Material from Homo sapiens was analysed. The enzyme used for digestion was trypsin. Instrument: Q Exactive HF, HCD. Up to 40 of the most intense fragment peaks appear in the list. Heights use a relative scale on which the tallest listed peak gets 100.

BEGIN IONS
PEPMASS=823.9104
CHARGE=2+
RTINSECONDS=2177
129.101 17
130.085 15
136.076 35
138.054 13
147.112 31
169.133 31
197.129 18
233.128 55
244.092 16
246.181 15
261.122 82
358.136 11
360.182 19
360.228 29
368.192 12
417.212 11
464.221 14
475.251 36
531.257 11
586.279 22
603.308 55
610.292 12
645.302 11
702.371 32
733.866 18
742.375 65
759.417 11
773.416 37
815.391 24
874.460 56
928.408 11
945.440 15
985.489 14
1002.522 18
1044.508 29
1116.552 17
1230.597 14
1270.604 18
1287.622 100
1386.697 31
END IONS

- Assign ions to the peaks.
  129.101: y1-18; 130.085: y1-17; 136.076: immonium Y; 147.112: y1; 169.133: int PV-28; 197.129: int PV; 233.128: a2; 244.092: int QD; 246.181: y2; 261.122: b2; 358.136: int QDN; 360.228: y3; 368.192: int PVGN; 417.212: b4; 475.251: y4; 531.257: b5; 586.279: y5-17; 603.308: y5; 610.292: int PVGNNQ; 645.302: b6; 702.371: y6; 733.866: y14-17(2+); 742.375: y14(2+); 773.416: y7; 815.391: p-17(2+); 874.460: y8; 928.408: b9-17; 945.440: b9; 985.489: y9-17; 1002.522: y9; 1044.508: b10; 1116.552: y10; 1230.597: y11; 1270.604: y12-17; 1386.697: y13

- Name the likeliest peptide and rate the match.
  YPVGNNQTAVQDNVK (confident, 99%)

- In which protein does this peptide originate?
  Aquaporin-1 (AQP1, P29972), residues 37 to 51.